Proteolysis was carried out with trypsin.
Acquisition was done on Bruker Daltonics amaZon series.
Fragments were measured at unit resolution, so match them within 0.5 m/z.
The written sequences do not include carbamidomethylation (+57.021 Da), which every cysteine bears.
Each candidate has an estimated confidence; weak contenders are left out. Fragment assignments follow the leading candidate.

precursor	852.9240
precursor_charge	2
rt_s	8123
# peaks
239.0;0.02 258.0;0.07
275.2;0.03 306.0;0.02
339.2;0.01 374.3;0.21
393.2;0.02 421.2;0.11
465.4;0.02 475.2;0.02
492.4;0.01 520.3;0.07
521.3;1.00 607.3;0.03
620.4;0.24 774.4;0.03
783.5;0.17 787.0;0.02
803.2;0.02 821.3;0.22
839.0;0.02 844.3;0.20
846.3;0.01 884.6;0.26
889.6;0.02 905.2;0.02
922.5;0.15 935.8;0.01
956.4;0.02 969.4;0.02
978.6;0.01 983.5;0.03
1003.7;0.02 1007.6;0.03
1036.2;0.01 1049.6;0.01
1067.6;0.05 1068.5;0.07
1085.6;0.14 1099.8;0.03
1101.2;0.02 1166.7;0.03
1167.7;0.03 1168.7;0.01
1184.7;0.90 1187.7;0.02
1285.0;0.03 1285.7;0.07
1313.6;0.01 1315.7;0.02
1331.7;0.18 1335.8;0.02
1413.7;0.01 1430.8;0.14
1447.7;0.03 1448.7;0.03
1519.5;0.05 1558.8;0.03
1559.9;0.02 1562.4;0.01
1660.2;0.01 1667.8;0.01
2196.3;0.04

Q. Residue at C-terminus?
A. Lysine, i.e. K.

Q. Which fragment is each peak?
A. 275.2 -> y2, 374.3 -> y3, 521.3 -> y4, 620.4 -> y5, 783.5 -> y6, 884.6 -> y7, 1447.7 -> y12, 258.0 -> b3, 421.2 -> b4, 520.3 -> b5, 607.3 -> b6, 821.3 -> b8, 922.5 -> b9, 1085.6 -> b10, 1184.7 -> b11, 1331.7 -> b12, 1558.8 -> b14, 1067.6 -> b10-H2O, 1068.5 -> b10-NH3, 1166.7 -> b11-H2O, 393.2 -> a4, 1430.8 -> b13 or y12-NH3, 844.3 -> precursor-H2O^2, 1559.9 -> b14 M+1

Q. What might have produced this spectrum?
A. DAAYVSDVTYVFVQK (very strong, 99%)